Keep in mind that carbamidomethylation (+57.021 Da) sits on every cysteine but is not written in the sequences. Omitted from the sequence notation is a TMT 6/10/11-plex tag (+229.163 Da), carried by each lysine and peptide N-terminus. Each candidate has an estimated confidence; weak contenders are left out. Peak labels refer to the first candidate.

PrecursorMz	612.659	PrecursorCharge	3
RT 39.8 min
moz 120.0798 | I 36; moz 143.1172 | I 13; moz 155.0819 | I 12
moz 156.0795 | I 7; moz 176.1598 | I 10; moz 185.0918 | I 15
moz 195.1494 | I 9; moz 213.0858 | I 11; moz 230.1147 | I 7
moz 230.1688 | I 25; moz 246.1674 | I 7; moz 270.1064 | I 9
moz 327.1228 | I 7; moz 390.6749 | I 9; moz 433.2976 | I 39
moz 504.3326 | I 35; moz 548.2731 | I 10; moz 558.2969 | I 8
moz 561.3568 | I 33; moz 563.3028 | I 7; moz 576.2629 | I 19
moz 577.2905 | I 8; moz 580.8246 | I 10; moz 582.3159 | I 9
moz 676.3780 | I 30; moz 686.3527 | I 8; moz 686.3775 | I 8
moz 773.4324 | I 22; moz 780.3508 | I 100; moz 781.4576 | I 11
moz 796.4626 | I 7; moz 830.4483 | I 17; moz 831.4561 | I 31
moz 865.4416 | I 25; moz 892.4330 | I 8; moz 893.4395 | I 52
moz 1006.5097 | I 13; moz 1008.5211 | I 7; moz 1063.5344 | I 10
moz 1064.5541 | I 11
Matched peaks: b5 = 780.3508 | b6 = 893.4395 | y2 = 433.2976 | F immonium = 120.0798 | y3 = 504.3326 | y4 = 561.3568 | y5 = 676.3780 | whole tag = 230.1688 | a6 = 865.4416 | y6 = 773.4324 | b3 = 576.2629 | y7 = 830.4483 | int. PN(deam)-CO = 185.0918 | b7 = 1006.5097 | int. GP = 155.0819 | int. PN(deam) = 213.0858 | a3 = 548.2731 | b8 = 1063.5344 | int. GPN(deam) = 270.1064
Peptide candidates: {"GECFGLLGPN(deam)GAGK": "99%"}
Chemical formula: C75[13C]8H132N18[15N]2O24S | Calculated monoisotopic mass: 1834.9653 Da | Matched intensity: 72% | Cleavages seen: 9 of 13 | Measured neutral mass: 1834.955 Da | Order not shown by the fragments: G1-C3, F4-G5, G13-K14

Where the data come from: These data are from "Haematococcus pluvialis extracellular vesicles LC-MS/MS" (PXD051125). EVs isolated from culture medium; proteins extracted with an exosome protein kit, reduced with DTT, alkylated with iodoacetamide, trypsin digested, C18 desalted, TMT labelled, HPLC fractionated, LC-MS/MS, MaxQuant. Recorded for this sample: organism: Haematococcus pluvialis; material: extracellular vesicles from culture medium; treatment: high light (350 µmol/m2/s) and sodium acetate (45 mM) stress; extract: exosome protein extraction kit, tryptic peptides; method: TMT labelling, HPLC fractionation, LC-MS/MS. Enzyme used for proteolysis: trypsin.